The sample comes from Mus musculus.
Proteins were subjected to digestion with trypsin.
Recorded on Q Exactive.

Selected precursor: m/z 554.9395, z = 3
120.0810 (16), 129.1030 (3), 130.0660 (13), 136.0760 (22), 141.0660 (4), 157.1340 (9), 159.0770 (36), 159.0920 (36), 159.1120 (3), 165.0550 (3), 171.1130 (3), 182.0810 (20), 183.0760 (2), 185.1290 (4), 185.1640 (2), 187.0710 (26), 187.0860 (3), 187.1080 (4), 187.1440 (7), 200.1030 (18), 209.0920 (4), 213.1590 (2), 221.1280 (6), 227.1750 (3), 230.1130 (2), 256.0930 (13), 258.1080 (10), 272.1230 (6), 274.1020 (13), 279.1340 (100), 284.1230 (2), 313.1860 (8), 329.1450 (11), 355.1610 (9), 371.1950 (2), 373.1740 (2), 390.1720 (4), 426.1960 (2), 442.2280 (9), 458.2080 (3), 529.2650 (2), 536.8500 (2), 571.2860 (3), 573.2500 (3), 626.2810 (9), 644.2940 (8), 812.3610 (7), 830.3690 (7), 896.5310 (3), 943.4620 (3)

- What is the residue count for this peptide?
  Residues: 15.

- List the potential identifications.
  * DASVAEAWLIAQEPY: 99%

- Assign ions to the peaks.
  136.0760 → imm(Y)
157.1340 → internal-IA-CO
159.0770 → a2
159.0920 → imm(W)
159.1120 → internal-SV-CO
171.1130 → internal-VA
182.0810 → y1
185.1290 → internal-IA
187.0710 → b2
187.1080 → internal-SV
200.1030 → internal-AQ
227.1750 → internal-LI
230.1130 → internal-QE-CO
256.0930 → b3-H2O
258.1080 → internal-QE
272.1230 → internal-AEA
274.1020 → b3
279.1340 → y2
313.1860 → internal-IAQ
329.1450 → internal-AQE
355.1610 → b4-H2O
371.1950 → internal-VAEA
373.1740 → b4
390.1720 → y3-H2O
426.1960 → b5-H2O
442.2280 → internal-IAQE
573.2500 → b6
626.2810 → b7-H2O
644.2940 → b7
812.3610 → b8-H2O
830.3690 → b8
943.4620 → b9

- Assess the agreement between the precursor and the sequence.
  Expected m/z 554.9385; deviation +1.8 ppm.